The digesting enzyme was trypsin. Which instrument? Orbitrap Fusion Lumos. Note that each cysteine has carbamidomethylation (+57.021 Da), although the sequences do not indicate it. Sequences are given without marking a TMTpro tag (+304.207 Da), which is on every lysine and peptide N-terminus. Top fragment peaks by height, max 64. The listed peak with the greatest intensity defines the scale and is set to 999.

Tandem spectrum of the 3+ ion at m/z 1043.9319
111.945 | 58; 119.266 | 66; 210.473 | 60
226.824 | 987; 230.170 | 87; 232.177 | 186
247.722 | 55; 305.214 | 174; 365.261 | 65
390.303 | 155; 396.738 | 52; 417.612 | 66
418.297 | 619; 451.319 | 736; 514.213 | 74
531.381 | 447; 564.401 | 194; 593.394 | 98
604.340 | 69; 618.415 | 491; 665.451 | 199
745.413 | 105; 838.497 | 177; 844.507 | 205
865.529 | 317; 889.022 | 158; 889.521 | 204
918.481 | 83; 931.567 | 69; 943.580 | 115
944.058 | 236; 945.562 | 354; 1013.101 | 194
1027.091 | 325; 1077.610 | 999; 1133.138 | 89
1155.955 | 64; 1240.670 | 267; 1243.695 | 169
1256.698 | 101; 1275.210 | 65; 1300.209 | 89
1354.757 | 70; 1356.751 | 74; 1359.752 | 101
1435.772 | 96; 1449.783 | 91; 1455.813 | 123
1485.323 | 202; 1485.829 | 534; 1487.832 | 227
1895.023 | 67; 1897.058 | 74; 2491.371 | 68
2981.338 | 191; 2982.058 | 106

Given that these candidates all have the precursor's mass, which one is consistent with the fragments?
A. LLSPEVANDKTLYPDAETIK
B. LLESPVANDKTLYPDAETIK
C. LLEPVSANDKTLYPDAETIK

A, sequence LLSPEVANDKTLYPDAETIK. b and y ions matched: 21 for A, 19 for B and 18 for C.

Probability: 99%
Identified fragments: 451.319 [y1], 564.401 [y2], 665.451 [y3], 865.529 [y5], 1077.610 [y7], 1240.670 [y8], 944.058 [y11^2], 1256.698 [y17^2], 1300.209 [y18^2], 1356.751 [y19^2], 418.297 [b1], 531.381 [b2], 618.415 [b3], 844.507 [b5], 943.580 [b6], 1243.695 [b9], 838.497 [b10^2], 889.022 [b11^2], 945.562 [b12^2], 1027.091 [b13^2], 1133.138 [b15^2], 390.303 [a1], 514.213 [PDAET internal], 305.214 [tag ion], 889.521 [b11^2 13C]